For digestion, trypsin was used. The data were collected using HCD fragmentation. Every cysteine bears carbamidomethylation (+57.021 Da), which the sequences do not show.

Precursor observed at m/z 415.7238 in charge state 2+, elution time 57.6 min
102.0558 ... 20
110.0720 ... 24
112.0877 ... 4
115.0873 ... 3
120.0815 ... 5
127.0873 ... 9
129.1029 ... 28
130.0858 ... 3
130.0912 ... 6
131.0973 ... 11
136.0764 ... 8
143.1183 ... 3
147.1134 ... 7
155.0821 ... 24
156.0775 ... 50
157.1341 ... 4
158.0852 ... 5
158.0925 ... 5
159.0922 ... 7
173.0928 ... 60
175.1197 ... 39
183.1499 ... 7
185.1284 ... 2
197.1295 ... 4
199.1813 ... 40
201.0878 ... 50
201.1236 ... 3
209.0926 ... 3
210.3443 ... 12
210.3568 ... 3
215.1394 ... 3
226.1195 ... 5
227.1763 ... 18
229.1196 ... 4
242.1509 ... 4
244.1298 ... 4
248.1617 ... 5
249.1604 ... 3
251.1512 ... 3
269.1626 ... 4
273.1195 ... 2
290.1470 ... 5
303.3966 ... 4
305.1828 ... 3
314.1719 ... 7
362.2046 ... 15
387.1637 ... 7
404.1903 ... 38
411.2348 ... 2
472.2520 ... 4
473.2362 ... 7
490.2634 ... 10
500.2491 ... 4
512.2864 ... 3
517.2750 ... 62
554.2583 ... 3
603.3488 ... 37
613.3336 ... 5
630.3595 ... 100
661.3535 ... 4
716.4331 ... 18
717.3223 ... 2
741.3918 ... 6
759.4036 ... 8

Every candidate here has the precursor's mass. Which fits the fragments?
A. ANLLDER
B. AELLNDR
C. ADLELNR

Option B: AELLNDR. Match counts for b and y ions: 2 for A, 8 for B and 2 for C.

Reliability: confident, 99%
Peak labels: 630.36 y5 | 517.28 y4 | 173.09 a2 | 201.09 b2 | 199.18 internal LL-CO | 175.12 y1 | 404.19 y3 | 102.06 immonium E | 227.18 internal LL | 759.40 y6 | 387.16 y3-NH3 | 314.17 b3 | 741.39 y6-H2O | 158.09 y1-NH3 | 613.33 y5-NH3 | 290.15 y2 | 112.09 immonium R-NH3 | 500.25 y4-NH3 | 273.12 y2-NH3